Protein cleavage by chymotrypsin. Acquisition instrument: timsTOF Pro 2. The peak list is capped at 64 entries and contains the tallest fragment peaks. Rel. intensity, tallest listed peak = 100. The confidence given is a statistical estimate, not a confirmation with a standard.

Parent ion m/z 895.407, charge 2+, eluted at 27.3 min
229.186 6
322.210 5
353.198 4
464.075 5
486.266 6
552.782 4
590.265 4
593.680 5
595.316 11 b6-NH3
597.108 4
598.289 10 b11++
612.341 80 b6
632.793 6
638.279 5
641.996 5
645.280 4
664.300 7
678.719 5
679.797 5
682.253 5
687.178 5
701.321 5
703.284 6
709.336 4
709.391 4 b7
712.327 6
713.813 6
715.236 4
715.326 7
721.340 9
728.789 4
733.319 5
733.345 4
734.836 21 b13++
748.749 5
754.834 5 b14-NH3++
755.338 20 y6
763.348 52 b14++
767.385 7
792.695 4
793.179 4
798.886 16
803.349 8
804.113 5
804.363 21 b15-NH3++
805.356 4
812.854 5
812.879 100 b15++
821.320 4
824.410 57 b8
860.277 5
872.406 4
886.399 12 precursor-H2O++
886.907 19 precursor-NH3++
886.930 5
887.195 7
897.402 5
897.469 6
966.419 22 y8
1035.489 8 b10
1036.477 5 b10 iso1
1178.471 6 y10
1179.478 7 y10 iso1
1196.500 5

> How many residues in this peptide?
Length: 16 residues.

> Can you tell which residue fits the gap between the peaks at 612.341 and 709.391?
Measured gap 97.050 versus residue mass 97.053: a match to proline (P).

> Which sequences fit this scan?
VGNRANPDPNC(cam)C(cam)LGVF
Certainty: 99%

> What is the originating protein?
Transformer-2 protein homolog beta (TRA2B, P62995), residues 108 to 123.

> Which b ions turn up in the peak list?
b6, b7, b8, b10, b11, b13, b14 and b15.